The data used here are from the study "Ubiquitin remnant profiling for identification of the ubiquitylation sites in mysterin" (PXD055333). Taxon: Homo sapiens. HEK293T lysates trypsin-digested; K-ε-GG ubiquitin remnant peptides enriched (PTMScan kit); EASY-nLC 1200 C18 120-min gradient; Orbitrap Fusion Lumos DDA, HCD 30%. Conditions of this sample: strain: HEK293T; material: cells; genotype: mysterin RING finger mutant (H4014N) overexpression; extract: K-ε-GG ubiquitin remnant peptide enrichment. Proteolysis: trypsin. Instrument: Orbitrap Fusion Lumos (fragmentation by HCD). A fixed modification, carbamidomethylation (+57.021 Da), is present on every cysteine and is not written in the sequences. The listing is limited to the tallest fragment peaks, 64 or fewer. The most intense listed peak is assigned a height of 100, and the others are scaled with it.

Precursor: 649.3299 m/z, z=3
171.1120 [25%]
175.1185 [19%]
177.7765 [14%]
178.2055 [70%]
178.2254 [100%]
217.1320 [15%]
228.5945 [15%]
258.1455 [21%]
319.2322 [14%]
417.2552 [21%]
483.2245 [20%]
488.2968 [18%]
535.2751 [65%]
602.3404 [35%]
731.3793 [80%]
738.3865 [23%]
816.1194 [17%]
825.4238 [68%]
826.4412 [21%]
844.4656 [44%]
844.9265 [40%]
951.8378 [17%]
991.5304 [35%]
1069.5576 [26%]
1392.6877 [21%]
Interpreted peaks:
- y5+, 731.3793
- y6+, 844.4656
- y14++, 844.9265
- y4+, 602.3404
- y7+, 991.5304
- b2+, 171.1120
- y2+, 417.2552
- y6-H2O+, 826.4412
- b3+, 258.1455
- y11+, 1392.6877
- y1+, 175.1185
- y3+, 488.2968
Proposed peptides:
* GLSPAQADSQFLENAK[GG]R, probability 0.99
Modified residues: a diglycine remnant of ubiquitin on K16
Elemental formula: C82H132N26O29
Theoretical neutral mass: 1944.9654 Da
Precursor mass error: +1.3 ppm
Matched intensity: 45%
Bond coverage: 10 of 16
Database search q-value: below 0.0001
Source protein: Band 4.1-like protein 2 (EPB41L2, O43491)
Precursor neutral mass: 1944.968 Da